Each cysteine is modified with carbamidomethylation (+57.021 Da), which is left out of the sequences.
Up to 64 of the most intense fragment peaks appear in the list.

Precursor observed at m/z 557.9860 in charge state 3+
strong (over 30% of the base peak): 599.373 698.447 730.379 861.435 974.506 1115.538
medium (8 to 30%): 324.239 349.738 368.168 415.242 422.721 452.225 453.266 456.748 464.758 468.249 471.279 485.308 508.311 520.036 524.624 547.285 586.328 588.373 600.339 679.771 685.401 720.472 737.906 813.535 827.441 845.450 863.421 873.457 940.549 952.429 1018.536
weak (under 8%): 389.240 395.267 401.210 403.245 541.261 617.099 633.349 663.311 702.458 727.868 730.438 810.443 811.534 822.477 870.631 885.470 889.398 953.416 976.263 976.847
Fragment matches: {"y3": 389.24, "y6": 698.45, "y7": 811.53, "b4": 599.37, "b6": 861.44, "b7": 974.51, "y8-H2O": 940.55, "y8-NH3^2": 471.28, "b10-H2O^2": 633.35}
Best candidate: RPK[Butyryl]FDM[Oxidation]IVPILEK
Certainty: speculative
Close rivals: none close
Observed mass: 1670.936 Da

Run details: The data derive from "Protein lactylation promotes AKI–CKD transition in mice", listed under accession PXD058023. The sample was obtained from Mus musculus. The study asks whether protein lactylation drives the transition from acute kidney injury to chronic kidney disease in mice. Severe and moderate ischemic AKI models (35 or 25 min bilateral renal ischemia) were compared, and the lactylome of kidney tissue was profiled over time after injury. Conditions of this sample: material: kidney. Digestion protease: trypsin. Spectrometer: timsTOF Pro. These are deconvoluted peaks, so an ion of higher charge, the precursor included, can appear at its 1+ m/z.